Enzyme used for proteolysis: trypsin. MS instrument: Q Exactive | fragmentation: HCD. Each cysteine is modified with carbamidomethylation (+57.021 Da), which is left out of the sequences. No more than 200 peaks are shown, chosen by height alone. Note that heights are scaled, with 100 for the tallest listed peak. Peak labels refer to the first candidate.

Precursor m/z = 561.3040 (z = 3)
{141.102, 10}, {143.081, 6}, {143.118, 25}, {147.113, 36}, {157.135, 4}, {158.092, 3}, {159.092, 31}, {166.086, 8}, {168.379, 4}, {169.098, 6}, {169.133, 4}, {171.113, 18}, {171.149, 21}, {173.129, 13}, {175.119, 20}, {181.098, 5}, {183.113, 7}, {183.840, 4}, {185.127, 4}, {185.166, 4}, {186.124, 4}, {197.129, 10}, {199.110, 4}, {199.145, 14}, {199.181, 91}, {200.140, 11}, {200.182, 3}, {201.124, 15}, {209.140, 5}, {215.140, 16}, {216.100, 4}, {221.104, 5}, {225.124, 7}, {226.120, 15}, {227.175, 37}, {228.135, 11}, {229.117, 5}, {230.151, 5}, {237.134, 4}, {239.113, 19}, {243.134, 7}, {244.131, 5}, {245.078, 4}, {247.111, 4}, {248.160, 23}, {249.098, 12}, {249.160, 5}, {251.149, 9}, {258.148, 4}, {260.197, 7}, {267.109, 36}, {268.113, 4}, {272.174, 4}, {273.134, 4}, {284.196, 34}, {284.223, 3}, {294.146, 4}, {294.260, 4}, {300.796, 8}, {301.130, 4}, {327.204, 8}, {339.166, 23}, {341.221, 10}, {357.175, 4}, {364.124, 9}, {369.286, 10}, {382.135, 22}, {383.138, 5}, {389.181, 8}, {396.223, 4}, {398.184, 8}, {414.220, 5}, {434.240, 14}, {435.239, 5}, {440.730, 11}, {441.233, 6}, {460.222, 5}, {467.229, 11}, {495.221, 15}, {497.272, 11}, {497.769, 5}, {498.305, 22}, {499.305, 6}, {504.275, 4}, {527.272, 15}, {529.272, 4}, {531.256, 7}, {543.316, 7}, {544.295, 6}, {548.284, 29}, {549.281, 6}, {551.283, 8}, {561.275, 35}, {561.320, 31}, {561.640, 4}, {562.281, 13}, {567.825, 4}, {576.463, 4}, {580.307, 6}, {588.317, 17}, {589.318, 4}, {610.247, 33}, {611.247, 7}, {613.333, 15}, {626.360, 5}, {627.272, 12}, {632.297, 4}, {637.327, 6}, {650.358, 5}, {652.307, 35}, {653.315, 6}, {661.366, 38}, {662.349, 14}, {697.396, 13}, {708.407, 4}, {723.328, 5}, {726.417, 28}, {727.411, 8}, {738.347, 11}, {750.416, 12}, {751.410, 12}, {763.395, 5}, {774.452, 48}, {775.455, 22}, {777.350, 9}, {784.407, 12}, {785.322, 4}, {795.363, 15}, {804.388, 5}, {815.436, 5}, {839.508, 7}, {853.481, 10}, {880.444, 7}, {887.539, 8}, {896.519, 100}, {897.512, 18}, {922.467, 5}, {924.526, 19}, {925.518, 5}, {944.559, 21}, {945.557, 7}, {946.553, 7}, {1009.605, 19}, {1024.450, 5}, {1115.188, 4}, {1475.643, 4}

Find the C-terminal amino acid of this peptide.
K, that is, lysine.

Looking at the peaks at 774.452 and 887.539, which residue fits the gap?
It works out to 113.087, which fits leucine or isoleucine (L/I) (residue mass 113.084).

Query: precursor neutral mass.
1680.890 Da, the result of (m/z minus 1.00728) times 3.

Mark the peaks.
147.113 is y1, 248.160 is y2, 434.240 is y3, 548.284 is y4, 661.366 is y5, 774.452 is y6, 887.539 is y7, 944.559 is y8, 708.407 is y12++, 267.109 is b2, 382.135 is b3, 495.221 is b4, 610.247 is b5, 738.347 is b6, 795.363 is b7, 398.184 is b7++, 230.151 is y2-H2O, 531.256 is y4-NH3, 249.098 is b2-H2O, 364.124 is b3-H2O, 777.350 is b7-H2O, 389.181 is b7-H2O++, 239.113 is a2, 467.229 is a4, 341.221 is internal LLN, 159.092 is imm(W), 268.113 is b2 13C, 383.138 is b3 13C, 611.247 is b5 13C, 775.455 is y6 13C, 945.557 is y8 13C, 946.553 is y8 13C2

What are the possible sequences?
HEDLDKGILLNWTK - 99%
Probably mixed in: ILGLLDTHLK, charge 2, m/z 561.85; its peaks: 227.175 is b2, 260.197 is y2, 284.196 is b3, 498.305 is y4, 613.333 is y5, 726.417 is y6, 896.519 is y8, 1009.605 is y9